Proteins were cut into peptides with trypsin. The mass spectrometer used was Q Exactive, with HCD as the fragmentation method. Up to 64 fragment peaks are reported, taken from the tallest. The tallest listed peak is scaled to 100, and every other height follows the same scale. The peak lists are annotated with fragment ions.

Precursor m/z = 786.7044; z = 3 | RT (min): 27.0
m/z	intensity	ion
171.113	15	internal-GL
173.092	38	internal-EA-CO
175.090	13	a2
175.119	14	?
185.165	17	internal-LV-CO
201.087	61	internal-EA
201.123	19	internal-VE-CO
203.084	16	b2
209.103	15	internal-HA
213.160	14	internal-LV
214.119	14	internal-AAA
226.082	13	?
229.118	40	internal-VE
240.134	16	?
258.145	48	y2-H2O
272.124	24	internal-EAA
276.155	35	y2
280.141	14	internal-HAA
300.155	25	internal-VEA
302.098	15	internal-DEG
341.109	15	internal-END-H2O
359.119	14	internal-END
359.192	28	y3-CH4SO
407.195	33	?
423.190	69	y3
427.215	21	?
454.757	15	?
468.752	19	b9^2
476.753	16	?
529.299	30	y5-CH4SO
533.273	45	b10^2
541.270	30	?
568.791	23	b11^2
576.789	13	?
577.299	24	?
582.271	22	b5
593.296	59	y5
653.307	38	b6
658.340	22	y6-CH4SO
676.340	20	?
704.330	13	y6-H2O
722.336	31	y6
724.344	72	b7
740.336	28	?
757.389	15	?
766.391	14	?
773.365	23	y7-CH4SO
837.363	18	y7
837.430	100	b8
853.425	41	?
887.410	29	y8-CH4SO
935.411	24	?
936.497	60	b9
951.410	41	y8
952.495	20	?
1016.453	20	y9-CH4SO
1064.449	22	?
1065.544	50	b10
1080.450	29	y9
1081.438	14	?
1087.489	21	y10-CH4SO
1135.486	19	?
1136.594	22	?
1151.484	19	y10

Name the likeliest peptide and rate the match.
AMELHAALVEAAAENDEGLM[+15.9949]EK (99%)

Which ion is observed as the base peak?
The signal at m/z 837.430 is annotated b8: the first 8 residues (AMELHAAL), charge 1+.

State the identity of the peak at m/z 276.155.
The m/z 276.155 peak is y2, meaning the last 2 residues (EK), charge 1+.

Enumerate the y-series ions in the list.
y2, y3, y5, y6, y7, y8, y9 and y10.